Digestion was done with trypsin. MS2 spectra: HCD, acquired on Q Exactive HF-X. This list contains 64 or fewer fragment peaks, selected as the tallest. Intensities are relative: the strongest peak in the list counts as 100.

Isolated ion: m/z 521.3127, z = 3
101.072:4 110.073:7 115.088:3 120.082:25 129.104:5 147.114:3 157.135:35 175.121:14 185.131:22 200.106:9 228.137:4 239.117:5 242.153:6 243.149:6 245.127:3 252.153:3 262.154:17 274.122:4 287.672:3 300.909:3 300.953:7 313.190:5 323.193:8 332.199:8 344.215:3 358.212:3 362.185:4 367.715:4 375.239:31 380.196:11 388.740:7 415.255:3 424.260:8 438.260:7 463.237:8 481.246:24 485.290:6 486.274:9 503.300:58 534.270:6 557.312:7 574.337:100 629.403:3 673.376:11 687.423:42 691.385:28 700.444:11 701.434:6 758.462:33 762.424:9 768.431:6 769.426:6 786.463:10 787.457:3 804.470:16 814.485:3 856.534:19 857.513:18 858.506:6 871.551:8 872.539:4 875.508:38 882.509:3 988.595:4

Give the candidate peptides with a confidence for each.
1) ELHTPILALAQLSR: 0.99

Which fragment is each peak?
{"y5": 574.337, "y4": 503.300, "y6": 687.423, "b8": 875.508, "int(LA-CO)": 157.135, "y7": 758.462, "y3": 375.239, "b6": 691.385, "b4": 481.246, "int(LA)": 185.131, "y2": 262.154, "b7": 804.470, "y1": 175.121, "b3": 380.196, "b6-H2O": 673.376, "b7-H2O": 786.463, "int(AQ)": 200.106, "y4-NH3": 486.274, "b4-H2O": 463.237, "y8": 871.551, "b8++": 438.260, "imm. H": 110.073, "y5-NH3": 557.312, "int(QL)": 242.153, "y4-H2O++": 243.149, "y4-H2O": 485.290, "int(LAQ)": 313.190, "int(HT)": 239.117, "imm. Q": 101.072, "b3-H2O": 362.185, "b9": 988.595, "y2-NH3": 245.127, "y3-NH3": 358.212, "y5++": 287.672, "y4++": 252.153, "y6++": 344.215}

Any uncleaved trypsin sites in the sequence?
There are none.